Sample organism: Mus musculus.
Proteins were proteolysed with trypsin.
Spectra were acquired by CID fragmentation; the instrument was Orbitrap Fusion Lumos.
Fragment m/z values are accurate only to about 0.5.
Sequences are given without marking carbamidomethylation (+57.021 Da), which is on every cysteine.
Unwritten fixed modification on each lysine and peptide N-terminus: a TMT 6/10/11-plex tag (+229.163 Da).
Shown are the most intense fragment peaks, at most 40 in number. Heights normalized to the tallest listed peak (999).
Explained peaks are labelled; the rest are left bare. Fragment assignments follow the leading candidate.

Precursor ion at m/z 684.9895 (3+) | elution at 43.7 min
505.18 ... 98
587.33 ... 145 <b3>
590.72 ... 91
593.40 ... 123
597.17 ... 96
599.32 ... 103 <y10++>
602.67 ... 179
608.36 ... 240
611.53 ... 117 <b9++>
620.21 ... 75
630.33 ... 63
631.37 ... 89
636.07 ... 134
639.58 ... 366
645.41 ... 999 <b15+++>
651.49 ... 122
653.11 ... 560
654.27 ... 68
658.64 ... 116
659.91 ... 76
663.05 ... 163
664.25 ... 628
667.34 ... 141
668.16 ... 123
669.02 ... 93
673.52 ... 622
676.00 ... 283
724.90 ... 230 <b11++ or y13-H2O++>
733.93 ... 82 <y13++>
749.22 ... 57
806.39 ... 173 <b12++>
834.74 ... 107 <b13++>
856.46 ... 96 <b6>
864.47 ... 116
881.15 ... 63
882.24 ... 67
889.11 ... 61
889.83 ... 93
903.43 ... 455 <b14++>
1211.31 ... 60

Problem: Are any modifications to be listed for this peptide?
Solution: Negative.

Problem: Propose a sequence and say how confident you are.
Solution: {"DEIPGDNNHNLYGHQT": "99%"}

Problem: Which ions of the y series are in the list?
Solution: y10 and y13.